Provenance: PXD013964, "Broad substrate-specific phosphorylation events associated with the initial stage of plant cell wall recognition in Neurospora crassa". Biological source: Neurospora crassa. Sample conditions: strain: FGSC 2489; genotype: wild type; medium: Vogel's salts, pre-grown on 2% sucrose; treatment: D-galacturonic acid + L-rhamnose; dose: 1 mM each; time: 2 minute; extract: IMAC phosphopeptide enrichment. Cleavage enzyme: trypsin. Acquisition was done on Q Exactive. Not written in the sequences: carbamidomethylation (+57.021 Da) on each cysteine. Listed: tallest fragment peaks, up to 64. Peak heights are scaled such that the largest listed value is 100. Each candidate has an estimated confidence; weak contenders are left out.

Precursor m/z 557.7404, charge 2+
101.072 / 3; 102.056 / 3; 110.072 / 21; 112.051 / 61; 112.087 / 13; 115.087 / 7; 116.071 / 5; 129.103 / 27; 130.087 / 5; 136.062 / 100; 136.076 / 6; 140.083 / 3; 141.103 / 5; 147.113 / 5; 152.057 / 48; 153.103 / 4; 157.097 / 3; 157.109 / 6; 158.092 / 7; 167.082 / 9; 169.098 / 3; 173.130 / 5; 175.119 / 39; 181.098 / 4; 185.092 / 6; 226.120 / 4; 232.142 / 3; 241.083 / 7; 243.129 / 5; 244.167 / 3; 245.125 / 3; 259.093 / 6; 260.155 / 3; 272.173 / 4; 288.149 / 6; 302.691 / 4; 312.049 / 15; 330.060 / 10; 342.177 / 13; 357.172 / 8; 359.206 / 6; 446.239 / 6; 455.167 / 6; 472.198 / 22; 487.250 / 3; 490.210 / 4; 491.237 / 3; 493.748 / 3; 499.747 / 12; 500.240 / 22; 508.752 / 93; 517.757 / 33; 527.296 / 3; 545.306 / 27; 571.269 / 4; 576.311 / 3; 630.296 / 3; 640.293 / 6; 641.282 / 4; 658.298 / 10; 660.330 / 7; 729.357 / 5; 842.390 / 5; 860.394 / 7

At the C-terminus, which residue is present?
R, arginine.

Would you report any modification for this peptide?
Yes, as follows: phosphorylation on S3.

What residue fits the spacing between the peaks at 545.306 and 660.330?
Gap of 115.024 observed, consistent with residue mass 115.027 for aspartate (D).

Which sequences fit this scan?
1) RMS(ph)DVSPSR	99%

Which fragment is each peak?
precursor-98^2 at 508.752, y1 at 175.119, y5 at 545.306, b4-98 at 472.198, y3-17 at 342.177, imm. R-17 at 112.087, b6-98 at 658.298, b3-98 at 357.172, y1-17 at 158.092, y8-98 at 860.394, y6 at 660.330, b2 at 288.149, y3 at 359.206, y1-18 at 157.109, y4 at 446.239, y7-98 at 729.357, b8-98 at 842.390, b5-98 at 571.269, a2 at 260.155, y5-18 at 527.296, y2-17 at 245.125

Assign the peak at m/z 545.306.
Ion y5 is the peak at m/z 545.306: the last 5 residues (VSPSR), charge 1+.